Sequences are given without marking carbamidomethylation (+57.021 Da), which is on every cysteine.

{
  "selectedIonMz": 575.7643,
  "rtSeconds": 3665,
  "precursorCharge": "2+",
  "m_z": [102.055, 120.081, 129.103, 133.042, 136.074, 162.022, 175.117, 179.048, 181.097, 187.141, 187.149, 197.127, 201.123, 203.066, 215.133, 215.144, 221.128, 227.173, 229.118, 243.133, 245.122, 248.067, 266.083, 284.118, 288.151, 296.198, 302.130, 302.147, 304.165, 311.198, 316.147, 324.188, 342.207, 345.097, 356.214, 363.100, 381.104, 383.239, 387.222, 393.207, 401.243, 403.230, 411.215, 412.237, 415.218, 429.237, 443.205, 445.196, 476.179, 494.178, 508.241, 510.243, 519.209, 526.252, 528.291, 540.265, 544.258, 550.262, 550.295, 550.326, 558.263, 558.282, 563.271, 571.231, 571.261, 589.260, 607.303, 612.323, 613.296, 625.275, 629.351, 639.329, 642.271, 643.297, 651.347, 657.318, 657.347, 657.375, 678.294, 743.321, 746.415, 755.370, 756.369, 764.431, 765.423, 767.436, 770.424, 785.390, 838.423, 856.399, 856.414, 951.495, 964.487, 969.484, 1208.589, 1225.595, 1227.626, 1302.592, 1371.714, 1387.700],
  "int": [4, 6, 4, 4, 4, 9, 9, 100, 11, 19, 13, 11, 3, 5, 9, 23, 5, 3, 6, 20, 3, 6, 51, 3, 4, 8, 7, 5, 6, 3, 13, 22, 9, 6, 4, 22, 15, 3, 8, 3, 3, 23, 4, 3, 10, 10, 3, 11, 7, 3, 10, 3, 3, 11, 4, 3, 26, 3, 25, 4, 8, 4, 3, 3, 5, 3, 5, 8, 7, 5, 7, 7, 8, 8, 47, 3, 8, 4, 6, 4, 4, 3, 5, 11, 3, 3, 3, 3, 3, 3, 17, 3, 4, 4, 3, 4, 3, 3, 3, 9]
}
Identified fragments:
179.048	y1
266.083	y2
381.104	y3
243.133	b2
342.207	b3
429.237	b4
544.258	b5
657.347	b6
770.424	b7
248.067	y2-18
363.100	y3-18
476.179	y4-18
589.260	y5-18
324.188	b3-18
526.252	b5-18
639.329	b6-18
102.055	a1
629.351	a6
316.147	internal-SDL
415.218	internal-IVSD
133.042	imm(C(cam))
Suggested sequence: EIVSDLIDSC (prob. 0.99)
Modifications: only the fixed ones | Elemental formula: C47H79N11O20S | Calculated mass: 1149.5224 Da | Error: -7.2 ppm | Intensity explained: 40% | Cleavages seen: 8 of 9 | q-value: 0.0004 | Observed mass: 1149.514 Da | Order not shown by the fragments: E1-I2

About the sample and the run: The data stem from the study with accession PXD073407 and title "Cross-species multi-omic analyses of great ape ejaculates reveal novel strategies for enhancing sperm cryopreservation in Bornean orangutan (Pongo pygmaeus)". The study covers Pan troglodytes and Pongo pygmaeus. The digesting enzyme was trypsin. Tandem mass spectra were obtained on Orbitrap Fusion.